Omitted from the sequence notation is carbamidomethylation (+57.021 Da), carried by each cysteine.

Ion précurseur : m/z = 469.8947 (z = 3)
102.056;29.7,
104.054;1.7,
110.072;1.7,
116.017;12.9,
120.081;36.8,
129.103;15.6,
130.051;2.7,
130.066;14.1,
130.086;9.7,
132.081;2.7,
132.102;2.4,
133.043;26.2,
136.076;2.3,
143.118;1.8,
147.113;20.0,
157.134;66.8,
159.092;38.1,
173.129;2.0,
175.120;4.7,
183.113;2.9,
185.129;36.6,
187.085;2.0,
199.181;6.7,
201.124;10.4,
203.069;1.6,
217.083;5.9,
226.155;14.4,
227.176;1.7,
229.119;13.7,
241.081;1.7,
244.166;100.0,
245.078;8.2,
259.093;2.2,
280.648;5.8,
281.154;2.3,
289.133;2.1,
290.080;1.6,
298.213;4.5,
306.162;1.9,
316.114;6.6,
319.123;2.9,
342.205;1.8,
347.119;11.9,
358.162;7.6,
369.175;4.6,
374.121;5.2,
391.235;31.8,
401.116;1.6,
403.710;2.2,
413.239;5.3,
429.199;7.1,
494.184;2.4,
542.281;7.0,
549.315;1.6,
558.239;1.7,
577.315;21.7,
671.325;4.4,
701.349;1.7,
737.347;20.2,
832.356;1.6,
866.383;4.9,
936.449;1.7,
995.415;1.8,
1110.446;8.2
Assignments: 244.166 is y2 | 157.134 is a2 | 159.092 is imm(W) | 120.081 is imm(F) | 185.129 is b2 | 391.235 is y3 | 102.056 is imm(E) | 133.043 is imm(C(cam)) | 577.315 is y4 | 737.347 is y5 | 147.113 is y1 | 129.103 is y1-H2O | 226.155 is y2-H2O | 229.119 is int(LD) | 347.119 is int(CW) | 201.124 is int(LD-CO) | 130.086 is y1-NH3 | 245.078 is int(DE) | 1110.446 is y8 | 358.162 is int(LDE) | 542.281 is b5 | 199.181 is int(LL-CO) | 217.083 is int(DE-CO) | 280.648 is y4-NH3++ | 413.239 is b4 | 374.121 is int(DEE) | 866.383 is y6 | 369.175 is y5++ | 298.213 is b3 | 671.325 is b6 | 319.123 is int(CW-CO) | 494.184 is int(CWF) | 259.093 is int(EE) | 995.415 is y7 | 342.205 is int(LLD) | 227.176 is int(LL) | 241.081 is int(EE-H2O) | 290.080 is int(EC)
Best candidate: ALLDEECWFPK
Estimated confidence: 99%
Molecular formula: C65H94N14O19S; Intensity explained: 87%; Precursor neutral mass: 1406.662 Da; Residues whose order the peaks leave open: A1-L2

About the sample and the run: This one is from Homo sapiens. The sample: strain: HUVEC; material: endothelial cell lysate immunoprecipitate; treatment: untreated; time: 0 min; extract: control IP (mouse IgG); method: nanoLC-MS/MS Q Exactive, label-free DDA. Dissociation method: HCD.